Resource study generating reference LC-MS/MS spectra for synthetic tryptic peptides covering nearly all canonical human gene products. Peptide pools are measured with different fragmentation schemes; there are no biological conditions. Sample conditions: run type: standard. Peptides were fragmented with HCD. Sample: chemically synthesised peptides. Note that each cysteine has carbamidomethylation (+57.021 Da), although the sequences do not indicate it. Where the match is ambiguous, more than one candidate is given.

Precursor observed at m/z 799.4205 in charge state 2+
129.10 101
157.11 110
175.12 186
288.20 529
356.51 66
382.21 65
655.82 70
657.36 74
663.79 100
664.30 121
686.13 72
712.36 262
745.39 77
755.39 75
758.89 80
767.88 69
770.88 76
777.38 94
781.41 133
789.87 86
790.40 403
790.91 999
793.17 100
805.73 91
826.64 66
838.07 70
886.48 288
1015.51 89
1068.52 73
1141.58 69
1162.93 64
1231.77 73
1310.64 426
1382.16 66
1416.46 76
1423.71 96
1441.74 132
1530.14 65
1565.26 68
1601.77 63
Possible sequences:
1. RSLPEEPCVLEIR - 99%
Elemental formula: C68H116N20O22S
Theoretical neutral mass: 1596.8294 Da
Explained intensity: 63%
Backbone bonds with an ion: 6 of 12
Neutral mass: 1596.826 Da
Order taken from the database: S2-E5, P7-V9, L10-E11
Fragment ions: y1+ at 175.12; y2+ at 288.20; y7+ at 886.48; y8+ at 1015.51; y12+ at 1441.74; b6+ at 712.36; b9+ at 1068.52; b11+ at 1310.64; b11++ at 655.82; b12+ at 1423.71; y1-H2O+ at 157.11; precursor-H2O++ at 790.40; precursor-NH3++ at 790.91